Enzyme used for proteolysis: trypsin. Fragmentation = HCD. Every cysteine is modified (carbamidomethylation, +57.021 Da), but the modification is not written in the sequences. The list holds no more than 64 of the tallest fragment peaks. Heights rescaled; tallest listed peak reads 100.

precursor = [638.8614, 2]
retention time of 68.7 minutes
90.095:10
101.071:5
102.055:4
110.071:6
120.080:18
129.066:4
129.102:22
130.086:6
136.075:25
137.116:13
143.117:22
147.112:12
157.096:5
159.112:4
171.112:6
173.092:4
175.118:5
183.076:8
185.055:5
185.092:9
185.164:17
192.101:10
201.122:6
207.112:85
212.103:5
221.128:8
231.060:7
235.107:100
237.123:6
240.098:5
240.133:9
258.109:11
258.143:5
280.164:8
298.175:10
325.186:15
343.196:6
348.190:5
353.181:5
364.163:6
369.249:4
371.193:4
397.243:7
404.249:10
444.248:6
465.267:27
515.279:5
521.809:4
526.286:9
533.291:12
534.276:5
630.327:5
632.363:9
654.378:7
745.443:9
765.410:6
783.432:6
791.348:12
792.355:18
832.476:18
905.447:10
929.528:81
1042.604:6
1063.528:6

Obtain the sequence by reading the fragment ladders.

The precursor ion at m/z 638.8614 carries charge 2+, so its neutral mass is 1275.708 Da.

Stepping through the y ions from the C-terminus, beginning from water plus a proton (19.018):
y1 147.112: +128.094 = K
y3 404.249: +257.137 = a gap consistent with E + K, or R + T
y4 533.291: +129.042 = E
y5 632.363: +99.072 = V
y6 745.443: +113.080 = L/I
y7 832.476: +87.033 = S
y8 929.528: +97.052 = P
y9 1042.604: +113.076 = L/I
The gap from the last y ion to the whole peptide (MH+) is 234.11, which corresponds to a gap consistent with A + Y, or F + S, or H + P

b series, N-terminal residue first, counted from a proton (1.007):
b2 235.107: +234.100 = a gap consistent with A + Y, or F + S, or H + P
b3 348.190: +113.083 = L/I

That gives <234.100>LPSLVE<257.137>K; these steps do not settle the rest. L is written for L/I.

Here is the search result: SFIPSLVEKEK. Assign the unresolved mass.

SF accounts for the 234.100 gap (calc. 234.100).
KE accounts for the 257.137 gap (calc. 257.138).
Total: 1275.707 Da calculated, 1275.708 Da from the precursor.

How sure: secure
Matched peaks:
147.11 → y1
404.25 → y3
533.29 → y4
632.36 → y5
745.44 → y6
832.48 → y7
929.53 → y8
465.27 → y8^2
1042.60 → y9
521.81 → y9^2
235.11 → b2
348.19 → b3
129.10 → y1-18
130.09 → y1-17
258.14 → y2-18
515.28 → y4-18
207.11 → a2
157.10 → internal-PS-28
185.09 → internal-PS
201.12 → internal-SL
280.16 → internal-IPS-18
298.18 → internal-IPS
397.24 → internal-PSLV
526.29 → internal-PSLVE
654.38 → internal-PSLVEK
102.06 → immonium E
120.08 → immonium F